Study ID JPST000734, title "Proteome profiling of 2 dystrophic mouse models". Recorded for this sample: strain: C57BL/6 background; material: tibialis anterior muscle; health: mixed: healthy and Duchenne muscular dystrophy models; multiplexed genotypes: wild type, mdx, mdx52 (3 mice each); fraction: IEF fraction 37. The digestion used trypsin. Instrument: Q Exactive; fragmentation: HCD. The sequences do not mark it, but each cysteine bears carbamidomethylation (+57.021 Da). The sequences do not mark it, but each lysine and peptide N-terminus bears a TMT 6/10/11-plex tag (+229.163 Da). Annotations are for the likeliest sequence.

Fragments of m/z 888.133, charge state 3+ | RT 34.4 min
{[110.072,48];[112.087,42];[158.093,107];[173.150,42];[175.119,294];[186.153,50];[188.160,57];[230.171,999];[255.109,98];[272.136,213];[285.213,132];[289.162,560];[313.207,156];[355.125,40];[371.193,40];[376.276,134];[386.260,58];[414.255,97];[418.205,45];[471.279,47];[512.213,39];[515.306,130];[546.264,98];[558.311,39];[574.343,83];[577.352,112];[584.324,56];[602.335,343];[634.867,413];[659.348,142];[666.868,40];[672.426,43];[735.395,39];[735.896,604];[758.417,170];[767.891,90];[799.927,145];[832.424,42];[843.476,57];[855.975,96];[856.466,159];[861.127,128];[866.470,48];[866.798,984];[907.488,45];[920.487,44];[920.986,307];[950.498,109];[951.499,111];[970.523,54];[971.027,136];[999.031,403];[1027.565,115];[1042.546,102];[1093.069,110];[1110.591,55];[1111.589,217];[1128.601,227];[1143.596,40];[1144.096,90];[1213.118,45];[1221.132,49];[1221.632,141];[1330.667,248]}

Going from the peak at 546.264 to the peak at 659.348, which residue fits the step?
The residue mass of leucine or isoleucine (L/I) is 113.084, which matches the gap of 113.084.

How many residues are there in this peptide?
19 amino acid residues.

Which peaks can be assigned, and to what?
[(175.12, "y1"), (289.16, "y2"), (418.21, "y3"), (546.26, "y4"), (659.35, "y5"), (758.42, "y6"), (1128.60, "y9"), (1330.67, "y11"), (950.50, "y14^2"), (999.03, "y15^2"), (1042.55, "y16^2"), (1093.07, "y17^2"), (1143.60, "y18^2"), (666.87, "b8^2"), (767.89, "b10^2"), (158.09, "y1-NH3"), (272.14, "y2-NH3"), (1110.59, "y9-H2O"), (414.26, "b2-CH4SO"), (515.31, "b3-CH4SO"), (602.34, "b4-CH4SO"), (866.80, "parent-CH4SO^3"), (371.19, "internal-QLE"), (112.09, "immonium R-NH3"), (230.17, "cleaved tag"), (1144.10, "y18^2 M+1")]

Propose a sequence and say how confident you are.
M[Oxidation]TTSPPKDSDQLEVIQENR, 0.99

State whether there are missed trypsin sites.
1 left uncut: after K7.

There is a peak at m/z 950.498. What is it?
What appears at m/z 950.498 is y14^2, namely the last 14 residues (PKDSDQLEVIQENR), charge 2+.

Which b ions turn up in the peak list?
b8 and b10.

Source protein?
E3 ubiquitin-protein ligase UBR4 (Ubr4, A2AN08), residues 1470 to 1488.